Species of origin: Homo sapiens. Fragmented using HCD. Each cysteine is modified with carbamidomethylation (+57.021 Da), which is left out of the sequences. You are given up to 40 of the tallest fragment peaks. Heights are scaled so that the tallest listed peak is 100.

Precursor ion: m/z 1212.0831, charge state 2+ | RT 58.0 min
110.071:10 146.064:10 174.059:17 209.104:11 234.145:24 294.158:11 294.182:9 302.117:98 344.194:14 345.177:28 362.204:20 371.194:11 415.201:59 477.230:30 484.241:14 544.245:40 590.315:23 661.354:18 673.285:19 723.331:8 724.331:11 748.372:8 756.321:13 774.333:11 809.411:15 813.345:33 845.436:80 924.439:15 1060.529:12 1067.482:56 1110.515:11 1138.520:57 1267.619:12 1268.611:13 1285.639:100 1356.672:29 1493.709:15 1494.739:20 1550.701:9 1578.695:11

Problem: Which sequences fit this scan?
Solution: [+42.0106]-MQLEETGVHAPGASQPSALDQSK
Confidence: 0.99
Other candidates: none in contention

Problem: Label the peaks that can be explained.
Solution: 234.145 -> y2, 362.204 -> y3, 477.230 -> y4, 590.315 -> y5, 661.354 -> y6, 845.436 -> y8, 1060.529 -> y10, 1285.639 -> y13, 1356.672 -> y14, 174.059 -> b1, 302.117 -> b2, 415.201 -> b3, 544.245 -> b4, 673.285 -> b5, 774.333 -> b6, 1067.482 -> b9, 1138.520 -> b10, 344.194 -> y3-H2O, 345.177 -> y3-NH3, 1267.619 -> y13-H2O, 1268.611 -> y13-NH3, 756.321 -> b6-H2O, 813.345 -> b7-H2O, 146.064 -> a1, 209.104 -> int(HA), 294.158 -> int(GVH), 371.194 -> int(QLE), 484.241 -> int(PSALD), 110.071 -> immonium H

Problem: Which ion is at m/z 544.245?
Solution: The signal at m/z 544.245 corresponds to b4, namely the first 4 residues (MQLE), charge 1+.

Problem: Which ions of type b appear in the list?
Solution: b1, b2, b3, b4, b5, b6, b9 and b10.

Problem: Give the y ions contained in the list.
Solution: y2, y3, y4, y5, y6, y8, y10, y13 and y14.